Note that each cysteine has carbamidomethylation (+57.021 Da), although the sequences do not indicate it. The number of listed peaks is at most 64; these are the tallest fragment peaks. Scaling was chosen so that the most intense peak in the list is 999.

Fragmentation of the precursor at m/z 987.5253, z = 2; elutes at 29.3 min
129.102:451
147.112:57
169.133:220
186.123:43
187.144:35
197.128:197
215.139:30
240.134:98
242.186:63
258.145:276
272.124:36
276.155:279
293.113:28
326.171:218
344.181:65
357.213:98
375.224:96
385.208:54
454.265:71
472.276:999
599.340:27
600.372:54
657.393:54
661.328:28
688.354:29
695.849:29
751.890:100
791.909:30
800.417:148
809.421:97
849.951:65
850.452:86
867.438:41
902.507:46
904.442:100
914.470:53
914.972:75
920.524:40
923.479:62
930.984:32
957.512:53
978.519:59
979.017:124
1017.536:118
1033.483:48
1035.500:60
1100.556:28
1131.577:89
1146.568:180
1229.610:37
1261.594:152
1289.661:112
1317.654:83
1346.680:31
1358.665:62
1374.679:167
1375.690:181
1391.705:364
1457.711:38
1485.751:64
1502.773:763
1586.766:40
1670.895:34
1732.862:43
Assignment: LKDLEFRDNWGKPVEK
Assignment confidence: 99%
Mods: none; Theoretical neutral mass: 1973.0371 Da; Share of listed intensity explained: 78%; Bonds covered: 13 of 15; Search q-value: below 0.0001; Measured neutral mass: 1973.036 Da
Peak labels: 147.112: y1 | 276.155: y2 | 375.224: y3 | 472.276: y4 | 600.372: y5 | 657.393: y6 | 957.512: y8 | 688.354: y11^2+ | 809.421: y13^2+ | 1732.862: y14 | 930.984: y15^2+ | 242.186: b2 | 357.213: b3 | 599.340: b5 | 902.507: b7 | 1017.536: b8 | 1131.577: b9 | 1317.654: b10 | 1374.679: b11 | 1502.773: b12 | 751.890: b12^2+ | 800.417: b13^2+ | 849.951: b14^2+ | 914.470: b15^2+ | 129.102: y1-H2O | 258.145: y2-H2O | 454.265: y4-H2O | 1485.751: b12-NH3 | 791.909: b13-NH3^2+ | 1289.661: a10 | 1346.680: a11 | 978.519: precursor-H2O^2+ | 979.017: precursor-NH3^2+ | 169.133: int(PV-CO) | 186.123: int(GK) | 197.128: int(PV) | 326.171: int(PVE) | 850.452: b14^2+ isotope | 914.972: b15^2+ isotope | 1375.690: b11 isotope

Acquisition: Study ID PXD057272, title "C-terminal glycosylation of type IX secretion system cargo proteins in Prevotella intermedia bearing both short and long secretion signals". The material is from Prevotella intermedia ATCC 25611 = DSM 20706. Sample conditions: strain: ATCC 25611; medium: brain-heart infusion and tryptic soy broth with hemin, vitamin K and cysteine; time: 24 h growth. Peptides were generated by digestion with trypsin. Tandem mass spectra were obtained on Orbitrap Fusion Lumos.